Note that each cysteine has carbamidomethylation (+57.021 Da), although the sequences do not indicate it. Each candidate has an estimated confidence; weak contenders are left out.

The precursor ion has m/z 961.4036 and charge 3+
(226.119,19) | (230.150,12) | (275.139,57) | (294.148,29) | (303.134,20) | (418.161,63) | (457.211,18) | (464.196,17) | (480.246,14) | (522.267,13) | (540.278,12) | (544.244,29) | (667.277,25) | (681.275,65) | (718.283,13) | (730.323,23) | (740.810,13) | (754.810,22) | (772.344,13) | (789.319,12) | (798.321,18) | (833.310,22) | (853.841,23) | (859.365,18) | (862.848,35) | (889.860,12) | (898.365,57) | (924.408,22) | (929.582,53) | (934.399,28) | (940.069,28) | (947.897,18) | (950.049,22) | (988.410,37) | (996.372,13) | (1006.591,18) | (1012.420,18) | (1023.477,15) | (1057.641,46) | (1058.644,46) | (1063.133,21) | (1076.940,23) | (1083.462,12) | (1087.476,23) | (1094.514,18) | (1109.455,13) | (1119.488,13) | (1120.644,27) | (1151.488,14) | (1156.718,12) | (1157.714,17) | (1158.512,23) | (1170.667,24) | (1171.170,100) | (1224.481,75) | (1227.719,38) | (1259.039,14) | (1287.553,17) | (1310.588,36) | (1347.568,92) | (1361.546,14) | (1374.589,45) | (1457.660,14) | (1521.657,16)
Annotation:
y2	294.15
y3	457.21
y4	544.24
y5	730.32
y6	859.37
y7	988.41
y8	1087.48
y9	1158.51
y10	1287.55
y11	1374.59
y12	1521.66
y18^2	1151.49
b2	303.13
b3	418.16
b5	718.28
b6	833.31
b7	996.37
b8	1109.46
b9	1224.48
b10	1361.55
b10^2	681.28
b11^2	754.81
b12^2	798.32
b13^2	862.85
b14^2	898.37
b15^2	947.90
b16^2	1012.42
b17^2	1076.94
y2-64	230.15
y4-64	480.25
y7-64	924.41
y8-64	1023.48
y9-64	1094.51
y11-64	1310.59
y12-64	1457.66
y18-64^2	1119.49
b12-18^2	789.32
b13-18^2	853.84
a2	275.14
parent-64^3	940.07
Leading candidate: (+26.02)-EFDYHDYLDHFSEAVEEWSYM(+15.99)K (likely)

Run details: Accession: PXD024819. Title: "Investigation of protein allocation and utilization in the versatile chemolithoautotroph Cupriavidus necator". Source organism: Cupriavidus necator H16. Bead-beating lysis in urea/TEAB, DTT reduction, chloroacetamide alkylation, Lys-C and trypsin digestion, SPE cleanup; nanoLC C18 (50 cm) 90 min gradient on Q Exactive HF, data-dependent top-8 acquisition, label-free. Experimental condition: strain: H16 (DSM 428); genome: GCA_000009285.2; material: whole cells; setting: chemostat steady state; medium: minimal medium, ammonium limitation (fructose carbon source); dilution rate: 0.25 per hour. Proteolytic enzyme: trypsin. Precursors were fragmented using HCD; instrument: Q Exactive HF.